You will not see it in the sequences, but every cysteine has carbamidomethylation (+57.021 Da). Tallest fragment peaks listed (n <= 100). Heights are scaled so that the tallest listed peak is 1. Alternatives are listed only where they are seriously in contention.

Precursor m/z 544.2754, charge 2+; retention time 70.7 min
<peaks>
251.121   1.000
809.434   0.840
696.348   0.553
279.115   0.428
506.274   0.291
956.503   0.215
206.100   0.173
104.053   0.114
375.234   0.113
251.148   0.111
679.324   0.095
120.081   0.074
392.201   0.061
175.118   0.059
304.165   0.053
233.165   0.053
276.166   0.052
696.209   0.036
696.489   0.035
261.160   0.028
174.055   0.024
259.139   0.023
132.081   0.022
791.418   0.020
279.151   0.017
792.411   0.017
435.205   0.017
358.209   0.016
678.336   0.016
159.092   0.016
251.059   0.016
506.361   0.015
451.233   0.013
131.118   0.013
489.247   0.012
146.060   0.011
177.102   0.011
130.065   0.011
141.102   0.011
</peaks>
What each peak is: 175.118 = y1 | 276.166 = y2 | 375.234 = y3 | 506.274 = y4 | 696.348 = y5 | 809.434 = y6 | 956.503 = y7 | 279.115 = b2 | 392.201 = b3 | 259.139 = y2-17 | 358.209 = y3-17 | 489.247 = y4-17 | 678.336 = y5-18 | 679.324 = y5-17 | 791.418 = y6-18 | 792.411 = y6-17 | 251.121 = a2 | 233.165 = int(FL-28) | 261.160 = int(FL) | 304.165 = int(LW(kyn)) | 435.205 = int(LW(kyn)M) | 451.233 = int(FLW(kyn)) | 104.053 = imm M | 120.081 = imm F | 159.092 = imm W
Match: MFLW(kyn)MVTR
How sure: 0.90
Also possible: -
PTMs: oxidation to kynurenine on W4
Theoretical neutral mass: 1086.5354 Da
Mass error: +0.7 ppm
Bond coverage: 7 of 7
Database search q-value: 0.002

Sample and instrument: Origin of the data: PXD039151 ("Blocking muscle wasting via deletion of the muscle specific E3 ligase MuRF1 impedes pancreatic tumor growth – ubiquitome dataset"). organism=Mus musculus. Sample conditions: material: tibialis anterior muscle (pooled); extract: diGly (K-ε-GG) ubiquitin remnant peptide enrichment. The protease used was trypsin. Data were collected with HCD fragmentation on Orbitrap Fusion Lumos.